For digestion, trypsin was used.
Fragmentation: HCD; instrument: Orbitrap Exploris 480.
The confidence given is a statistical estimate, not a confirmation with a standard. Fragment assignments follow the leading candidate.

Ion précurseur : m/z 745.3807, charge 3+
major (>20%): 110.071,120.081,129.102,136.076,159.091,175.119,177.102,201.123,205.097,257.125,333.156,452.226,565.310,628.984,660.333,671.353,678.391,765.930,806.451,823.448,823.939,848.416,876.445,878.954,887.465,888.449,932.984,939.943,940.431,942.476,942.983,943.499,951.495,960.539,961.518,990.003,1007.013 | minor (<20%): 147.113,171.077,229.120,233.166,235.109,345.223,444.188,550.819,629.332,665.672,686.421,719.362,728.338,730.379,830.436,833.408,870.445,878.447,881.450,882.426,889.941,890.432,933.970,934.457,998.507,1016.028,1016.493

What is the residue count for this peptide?
19 residues long.

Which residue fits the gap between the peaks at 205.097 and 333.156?
Observed 128.059, residue mass 128.059, matched to glutamine (Q).

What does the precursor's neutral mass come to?
A neutral mass of 2233.120 Da follows from (m/z − 1.00728) × 3.

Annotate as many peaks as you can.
{"y1": 175.119, "y3": 345.223, "y6": 686.421, "y8": 960.539, "y13^2": 765.930, "y15^2": 887.465, "y16^2": 951.495, "b2": 205.097, "b3": 333.156, "y7-NH3": 806.451, "y16-NH3^2": 942.983, "y17-NH3^2": 1007.013, "b4-NH3": 444.188, "a2": 177.102, "LD-CO internal": 201.123, "LD internal": 229.120, "QQ internal": 257.125, "immonium H": 110.071, "immonium F": 120.081}

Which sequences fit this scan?
1. GFQQQDSQELLHHLLDAVR (secure, 99%)

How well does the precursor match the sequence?
The calculated m/z equals 745.3819; accordingly, the error equals -1.7 ppm.